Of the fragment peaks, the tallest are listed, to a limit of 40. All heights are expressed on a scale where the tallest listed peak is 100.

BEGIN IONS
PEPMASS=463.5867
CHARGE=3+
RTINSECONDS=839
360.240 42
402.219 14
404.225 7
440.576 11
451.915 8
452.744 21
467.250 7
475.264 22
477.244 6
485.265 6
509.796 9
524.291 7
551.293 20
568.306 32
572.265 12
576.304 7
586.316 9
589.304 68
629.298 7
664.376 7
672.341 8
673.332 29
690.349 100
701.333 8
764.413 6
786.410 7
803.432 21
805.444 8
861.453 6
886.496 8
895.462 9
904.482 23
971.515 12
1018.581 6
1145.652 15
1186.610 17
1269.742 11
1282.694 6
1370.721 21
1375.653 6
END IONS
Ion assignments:
y_6+ 690.349
y_5+ 589.304
y_3+ 360.240
b_5-H2O+ 568.306
y_6-NH3+ 673.332
y_8+ 904.482
y_4+ 475.264
y_8++ 452.744
y_7+ 803.432
y_10+ 1145.652
y_7++ 402.219
y_5-NH3+ 572.265
b_5+ 586.316
y_6-H2O+ 672.341
y_7-NH3+ 786.410
b_4-H2O+ 467.250
b_4+ 485.265
Best match: ENKITITNDKGR
Reliability: firm, 99%
Modifications: none
Formula: C57H101N19O21
Calculated monoisotopic mass: 1387.7419 Da
Mass error: -2.6 ppm
Explained intensity: 67%

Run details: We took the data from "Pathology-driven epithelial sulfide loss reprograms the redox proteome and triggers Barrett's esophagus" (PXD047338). Source organism: Homo sapiens. Recorded for this sample: material: esophageal biopsy. The proteins had been digested by trypsin. Mass spectrometer used: timsTOF Pro 2.